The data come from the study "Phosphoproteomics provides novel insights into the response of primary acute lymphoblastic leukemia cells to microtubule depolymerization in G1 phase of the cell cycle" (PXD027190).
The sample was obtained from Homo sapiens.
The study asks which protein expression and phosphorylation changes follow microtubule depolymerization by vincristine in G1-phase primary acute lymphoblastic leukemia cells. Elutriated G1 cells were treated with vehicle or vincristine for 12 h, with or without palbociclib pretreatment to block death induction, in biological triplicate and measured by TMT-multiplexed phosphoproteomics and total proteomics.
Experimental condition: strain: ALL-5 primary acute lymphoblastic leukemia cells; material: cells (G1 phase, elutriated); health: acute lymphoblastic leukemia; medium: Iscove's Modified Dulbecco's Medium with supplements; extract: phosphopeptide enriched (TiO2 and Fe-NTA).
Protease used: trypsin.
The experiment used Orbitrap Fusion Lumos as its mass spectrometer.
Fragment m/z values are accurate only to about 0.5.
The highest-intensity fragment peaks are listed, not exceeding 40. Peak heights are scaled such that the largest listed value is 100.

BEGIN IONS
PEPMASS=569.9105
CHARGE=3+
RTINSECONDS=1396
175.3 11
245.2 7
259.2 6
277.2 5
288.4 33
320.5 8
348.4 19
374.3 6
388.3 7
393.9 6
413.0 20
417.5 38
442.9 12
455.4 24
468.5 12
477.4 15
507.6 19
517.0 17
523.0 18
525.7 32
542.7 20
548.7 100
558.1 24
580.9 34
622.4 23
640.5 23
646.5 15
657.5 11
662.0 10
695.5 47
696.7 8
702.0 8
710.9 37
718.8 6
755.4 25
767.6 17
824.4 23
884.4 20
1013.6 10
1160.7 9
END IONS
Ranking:
1) (+229.16)-GS(+79.97)VSDEEM(+15.99)MELR, probability 70%
2) (+229.16)-GSVS(+79.97)DEEM(+15.99)MELR, probability 25%
The fragments leave the site open.
Protein: Plastin-2 (LCP1, P13796); Organism: Homo sapiens; Precursor neutral mass: 1706.710 Da
Ions assigned (best match): 175.3 = y1 | 288.4 = y2 | 417.5 = y3 | 548.7 = y4 | 695.5 = y5 | 348.4 = y5++ | 824.4 = y6 | 413.0 = y6++ | 477.4 = y7++ | 277.2 = b3++ | 640.5 = b4 | 755.4 = b5 | 884.4 = b6 | 442.9 = b6++ | 1013.6 = b7 | 507.6 = b7++ | 1160.7 = b8 | 580.9 = b8++ | 646.5 = b9++ | 710.9 = b10++ | 767.6 = b11++ | 468.5 = y7-H2O++ | 455.4 = b3-H3PO4 | 622.4 = b4-H2O | 657.5 = b5-H3PO4 | 393.9 = b6-H3PO4++ | 662.0 = b10-H3PO4++ | 702.0 = b10-H2O++ | 718.8 = b11-H3PO4++ | 259.2 = a1